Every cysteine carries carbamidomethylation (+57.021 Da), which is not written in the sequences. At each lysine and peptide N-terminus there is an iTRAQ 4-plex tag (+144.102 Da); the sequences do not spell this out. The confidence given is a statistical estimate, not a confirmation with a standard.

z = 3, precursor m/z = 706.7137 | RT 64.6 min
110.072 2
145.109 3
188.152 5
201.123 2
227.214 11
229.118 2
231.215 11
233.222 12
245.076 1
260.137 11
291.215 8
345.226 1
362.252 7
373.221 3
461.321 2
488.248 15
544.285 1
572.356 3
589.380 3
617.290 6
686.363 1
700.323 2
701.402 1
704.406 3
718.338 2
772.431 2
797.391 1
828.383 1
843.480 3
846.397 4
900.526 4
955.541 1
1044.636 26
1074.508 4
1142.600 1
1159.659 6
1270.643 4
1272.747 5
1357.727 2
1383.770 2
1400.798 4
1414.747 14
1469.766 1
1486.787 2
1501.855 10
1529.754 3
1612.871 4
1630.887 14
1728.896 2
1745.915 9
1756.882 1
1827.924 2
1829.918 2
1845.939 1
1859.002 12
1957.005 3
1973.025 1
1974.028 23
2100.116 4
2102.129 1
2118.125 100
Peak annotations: y1 +K (291.215); y2 +A (362.252); y3 +V (461.321); y4 +Q (589.380); y5 +D (704.406); y8 +ALR (1044.636); y9 +D (1159.659); y10 +L (1272.747); y11 +Q (1400.798); y12 +T (1501.855); y13 +E (1630.887); y14 +D (1745.915); y15 +L (1859.002); b1 +D (260.137); b2 +L (373.221); b3 +D (488.248); b4 +E (617.290); b5 +T (718.338); b6 +Q (846.397); b8 +LD (1074.508); b12 (1529.754); b14 +QV (1756.882); b15 +A (1827.924); y4-NH3 (572.356); y6-NH3 (843.480); y11-NH3 (1383.770); y13-H2O (1612.871); y14-NH3 (1728.896); b5-H2O (700.323); b6-H2O (828.383); a2 (345.226); parent (2118.125); internal-LD-CO (201.123); internal-LD (229.118); internal-DE (245.076); cleaved tag (145.109)
Interpretation: DLDETQLDALRDQVAK (prob. 99%)
Modified residues: only the fixed ones
Precursor error: -0.7 ppm
Intensity explained: 72%
Taxon: Neisseria gonorrhoeae
Residues the ladder does not order: A9-R11

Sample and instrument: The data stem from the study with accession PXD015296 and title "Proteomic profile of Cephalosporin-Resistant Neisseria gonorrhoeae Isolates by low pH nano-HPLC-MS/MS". The sample analysed here came from Neisseria gonorrhoeae. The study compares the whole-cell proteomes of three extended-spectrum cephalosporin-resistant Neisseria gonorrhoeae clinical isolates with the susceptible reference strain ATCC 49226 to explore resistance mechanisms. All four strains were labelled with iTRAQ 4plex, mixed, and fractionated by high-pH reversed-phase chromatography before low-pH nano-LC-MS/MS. Sample conditions: material: cells; medium: GC agar; time: 20 h growth; extract: whole-cell lysate, tryptic peptides; itraq channels: reference strain ATCC 49226 (114) and three cephalosporin-resistant clinical isolates (115, 116, 117). The proteins were cleaved with trypsin. Instrument used: Q Exactive.